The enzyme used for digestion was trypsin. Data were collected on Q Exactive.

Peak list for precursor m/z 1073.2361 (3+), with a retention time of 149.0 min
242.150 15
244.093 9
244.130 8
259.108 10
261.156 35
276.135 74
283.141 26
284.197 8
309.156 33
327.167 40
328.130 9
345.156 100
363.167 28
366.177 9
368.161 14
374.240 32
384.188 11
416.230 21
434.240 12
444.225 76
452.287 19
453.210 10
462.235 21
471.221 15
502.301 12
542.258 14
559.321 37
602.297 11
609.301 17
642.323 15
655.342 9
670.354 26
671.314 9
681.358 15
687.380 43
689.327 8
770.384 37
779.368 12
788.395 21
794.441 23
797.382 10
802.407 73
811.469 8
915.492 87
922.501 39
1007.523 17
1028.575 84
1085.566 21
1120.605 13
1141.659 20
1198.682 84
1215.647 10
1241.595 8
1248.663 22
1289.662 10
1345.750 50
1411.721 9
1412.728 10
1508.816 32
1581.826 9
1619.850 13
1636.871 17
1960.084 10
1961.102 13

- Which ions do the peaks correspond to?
  261.156 y2 +NK | 374.240 y3 +L | 502.301 y4 +Q | 559.321 y5 +G | 687.380 y6 +Q | 802.407 y7 +D | 915.492 y8 +L | 1028.575 y9 +L | 1141.659 y10 +I | 1198.682 y11 +G | 1345.750 y12 +F | 1508.816 y13 +Y | 1636.871 y14 +Q | 1960.084 y17 +PLL | 1215.647 y22²⁺ | 276.135 b2 +FQ | 363.167 b3 +S | 462.235 b4 +V | 788.395 b7 +PTQ | 1581.826 b15 | 244.130 y2-NH3 | 670.354 y6-NH3 | 1619.850 y14-NH3 | 259.108 b2-NH3 | 345.156 b3-H2O | 444.225 b4-H2O | 542.258 b5-NH3 | 642.323 b6-H2O | 770.384 b7-H2O | 434.240 a4 | 242.150 int LQ | 244.093 int DQ | 283.141 int QPG | 284.197 int GIL | 309.156 int PTQ-H2O | 327.167 int PTQ | 368.161 int YFG | 384.188 int TQPG | 452.287 int PLLQ | 471.221 int PGQTS | 609.301 int PTQPGQ | 1961.102 y17+i

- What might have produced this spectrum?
  FQSVPTQPGQTSPLLQYFGILLDQGQLNK
Probability correct: 99%

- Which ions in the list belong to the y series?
  y2, y3, y4, y5, y6, y7, y8, y9, y10, y11, y12, y13, y14, y17 and y22.

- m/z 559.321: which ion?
  The identity of the m/z 559.321 peak is y5: the last 5 residues (GQLNK), charge 1+.

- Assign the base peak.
  mz=345.156; ion=b3-H2O; description=the first 3 residues (FQS), charge 1+ after loss of water

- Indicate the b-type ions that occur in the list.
  b2, b3, b4, b7 and b15.